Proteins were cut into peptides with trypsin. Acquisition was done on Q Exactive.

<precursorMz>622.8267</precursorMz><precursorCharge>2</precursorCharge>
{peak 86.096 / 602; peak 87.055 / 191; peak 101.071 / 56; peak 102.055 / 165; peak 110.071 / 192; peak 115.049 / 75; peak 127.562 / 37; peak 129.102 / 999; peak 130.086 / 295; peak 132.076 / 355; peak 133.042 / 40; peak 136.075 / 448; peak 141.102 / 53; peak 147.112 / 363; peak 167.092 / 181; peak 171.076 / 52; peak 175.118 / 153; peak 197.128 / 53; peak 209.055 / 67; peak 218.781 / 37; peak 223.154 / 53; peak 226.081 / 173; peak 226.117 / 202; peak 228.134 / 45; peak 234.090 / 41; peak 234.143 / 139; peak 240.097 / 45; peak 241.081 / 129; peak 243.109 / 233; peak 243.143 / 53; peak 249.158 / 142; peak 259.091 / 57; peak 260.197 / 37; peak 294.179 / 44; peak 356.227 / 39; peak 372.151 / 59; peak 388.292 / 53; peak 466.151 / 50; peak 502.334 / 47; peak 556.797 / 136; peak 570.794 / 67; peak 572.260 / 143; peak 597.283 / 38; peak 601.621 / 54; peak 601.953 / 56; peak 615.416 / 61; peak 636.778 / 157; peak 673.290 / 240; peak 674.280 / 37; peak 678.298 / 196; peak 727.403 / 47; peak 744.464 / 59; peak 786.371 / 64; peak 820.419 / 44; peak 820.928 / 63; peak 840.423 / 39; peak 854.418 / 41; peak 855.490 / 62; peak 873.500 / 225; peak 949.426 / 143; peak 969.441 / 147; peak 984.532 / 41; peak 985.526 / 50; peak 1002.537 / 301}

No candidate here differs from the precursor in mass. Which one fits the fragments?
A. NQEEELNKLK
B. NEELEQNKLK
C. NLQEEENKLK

A: NQEEELNKLK. How many b and y ions match? 10 for A, 4 for B and 5 for C.

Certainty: 0.99
Fragment matches: y1 147.112; y2 260.197; y3 388.292; y4 502.334; y5 615.416; y6 744.464; y7 873.500; y8 1002.537; b2 243.109; b3 372.151; y1-H2O 129.102; y1-NH3 130.086; y7-H2O 855.490; y8-H2O 984.532; y8-NH3 985.526; y9-H2O^2+ 556.797; b2-NH3 226.081; a1 87.055; internal-LNK 356.227; Imm-L/I 86.096; Imm-Q 101.071; Imm-E 102.055